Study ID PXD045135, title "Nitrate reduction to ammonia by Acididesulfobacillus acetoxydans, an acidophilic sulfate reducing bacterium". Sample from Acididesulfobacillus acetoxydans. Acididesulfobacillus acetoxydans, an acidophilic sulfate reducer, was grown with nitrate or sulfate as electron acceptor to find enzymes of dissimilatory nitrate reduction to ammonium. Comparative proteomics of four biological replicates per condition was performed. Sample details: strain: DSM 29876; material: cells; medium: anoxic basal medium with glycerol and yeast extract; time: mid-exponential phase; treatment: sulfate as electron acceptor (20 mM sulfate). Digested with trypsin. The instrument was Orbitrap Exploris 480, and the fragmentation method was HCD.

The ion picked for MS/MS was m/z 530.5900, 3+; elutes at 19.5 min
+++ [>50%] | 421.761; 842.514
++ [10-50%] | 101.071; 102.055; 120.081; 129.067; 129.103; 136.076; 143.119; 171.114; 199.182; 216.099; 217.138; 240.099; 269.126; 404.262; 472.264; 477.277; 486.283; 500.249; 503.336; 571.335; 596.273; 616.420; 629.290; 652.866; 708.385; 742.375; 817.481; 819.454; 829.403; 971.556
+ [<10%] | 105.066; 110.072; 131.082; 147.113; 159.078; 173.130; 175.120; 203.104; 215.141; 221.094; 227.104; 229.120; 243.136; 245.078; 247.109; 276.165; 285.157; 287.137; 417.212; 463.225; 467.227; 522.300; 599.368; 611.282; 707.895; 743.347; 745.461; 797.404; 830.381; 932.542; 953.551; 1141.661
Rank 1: QQLDEFSLESHEK
Assignment confidence: fairly high, 90%
Alternative assignments: none found
Mods: none; Mass error: +7.1 ppm; Matched intensity: 26%; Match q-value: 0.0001; Taxon: Acididesulfobacillus acetoxydans; Order taken from the database: Q1-F6, S10-E12
Matched peaks:
a1	101.071
y1-18	129.103
F immonium	120.081
y5	629.290
y7	829.403
b5-18	596.273
y6	742.375
y4	500.249
E immonium	102.055
b2-17	240.099
H immonium	110.072
b4-18	467.227
y5-18	611.282
y1	147.113
Probable co-eluting peptide: ASQYGIEPELVKTR/3 at m/z 530.96, with b2 159.078, y1 175.120, b3 287.137, y3 404.262, y4 503.336, y5 616.420, y6 745.461, y7 842.514, y8 971.556, y10 1141.661